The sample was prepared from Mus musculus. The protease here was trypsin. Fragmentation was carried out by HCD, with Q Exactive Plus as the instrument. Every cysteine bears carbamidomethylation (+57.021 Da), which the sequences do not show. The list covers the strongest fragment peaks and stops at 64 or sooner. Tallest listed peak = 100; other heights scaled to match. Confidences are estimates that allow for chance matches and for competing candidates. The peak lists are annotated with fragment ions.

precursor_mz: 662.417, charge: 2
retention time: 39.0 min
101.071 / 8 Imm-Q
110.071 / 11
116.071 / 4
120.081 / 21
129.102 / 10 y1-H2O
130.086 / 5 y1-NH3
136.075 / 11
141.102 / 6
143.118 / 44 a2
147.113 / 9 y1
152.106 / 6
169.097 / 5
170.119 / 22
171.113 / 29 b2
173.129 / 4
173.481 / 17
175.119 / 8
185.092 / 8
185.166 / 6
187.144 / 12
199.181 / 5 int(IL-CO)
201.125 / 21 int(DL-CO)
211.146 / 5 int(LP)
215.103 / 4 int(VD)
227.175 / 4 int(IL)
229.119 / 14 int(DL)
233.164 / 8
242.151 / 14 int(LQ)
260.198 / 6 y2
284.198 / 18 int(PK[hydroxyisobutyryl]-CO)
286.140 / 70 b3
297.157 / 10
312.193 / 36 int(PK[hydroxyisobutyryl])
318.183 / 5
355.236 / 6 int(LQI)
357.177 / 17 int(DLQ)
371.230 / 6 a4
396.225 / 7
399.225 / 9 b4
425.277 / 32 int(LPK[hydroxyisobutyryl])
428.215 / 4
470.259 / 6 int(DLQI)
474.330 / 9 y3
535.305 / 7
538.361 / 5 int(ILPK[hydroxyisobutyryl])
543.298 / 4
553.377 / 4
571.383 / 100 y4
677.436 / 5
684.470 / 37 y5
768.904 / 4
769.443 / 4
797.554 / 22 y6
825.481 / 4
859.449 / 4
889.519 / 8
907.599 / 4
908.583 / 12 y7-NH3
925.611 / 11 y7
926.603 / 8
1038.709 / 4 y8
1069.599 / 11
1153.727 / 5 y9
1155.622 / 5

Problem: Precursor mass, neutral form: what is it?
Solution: The calculation (m/z − 1.00728) × 2 returns 1322.819 Da.

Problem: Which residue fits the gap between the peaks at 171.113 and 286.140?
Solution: Gap: 115.027 | Match: aspartate (D) | Residue mass: 115.027

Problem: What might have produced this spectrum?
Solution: AVDLQILPK[hydroxyisobutyryl]IK
Confidence: 0.90

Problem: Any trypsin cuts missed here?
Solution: No site was missed.